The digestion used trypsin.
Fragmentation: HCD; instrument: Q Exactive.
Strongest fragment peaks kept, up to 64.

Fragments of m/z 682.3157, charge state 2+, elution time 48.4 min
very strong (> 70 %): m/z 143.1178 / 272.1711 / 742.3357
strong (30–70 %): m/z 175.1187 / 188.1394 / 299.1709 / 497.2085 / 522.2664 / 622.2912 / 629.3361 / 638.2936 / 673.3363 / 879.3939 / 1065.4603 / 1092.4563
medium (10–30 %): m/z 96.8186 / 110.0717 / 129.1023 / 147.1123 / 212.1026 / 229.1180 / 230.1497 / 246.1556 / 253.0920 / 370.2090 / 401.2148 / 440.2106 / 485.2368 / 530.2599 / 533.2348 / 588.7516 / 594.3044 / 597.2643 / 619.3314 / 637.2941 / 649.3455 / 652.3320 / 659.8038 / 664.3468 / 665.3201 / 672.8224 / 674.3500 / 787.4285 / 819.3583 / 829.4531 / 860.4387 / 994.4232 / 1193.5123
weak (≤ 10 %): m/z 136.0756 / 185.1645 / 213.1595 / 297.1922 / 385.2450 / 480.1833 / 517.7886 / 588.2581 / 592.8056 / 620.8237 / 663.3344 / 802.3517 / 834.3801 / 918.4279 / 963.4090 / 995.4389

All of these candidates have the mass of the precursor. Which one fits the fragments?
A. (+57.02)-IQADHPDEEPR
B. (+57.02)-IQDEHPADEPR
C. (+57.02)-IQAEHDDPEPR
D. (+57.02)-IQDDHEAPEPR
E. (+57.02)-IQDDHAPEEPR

A: (+57.02)-IQADHPDEEPR. Matching b and y ions: 18 for A, 10 for B, 12 for C, 10 for D and 12 for E.

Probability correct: 0.90
Interpreted peaks:
mz,ion
110.0717,H immonium
143.1178,a1
175.1187,y1
253.0920,internal-DH
272.1711,y2
299.1709,b2
370.2090,b3
401.2148,y3
485.2368,b4
530.2599,y4
533.2348,y9++
588.2581,y10-H2O++
588.7516,y10-NH3++
597.2643,y10++
622.2912,b5
742.3357,y6
834.3801,b7
879.3939,y7
963.4090,b8
994.4232,y8
1065.4603,y9
1092.4563,b9
1193.5123,y10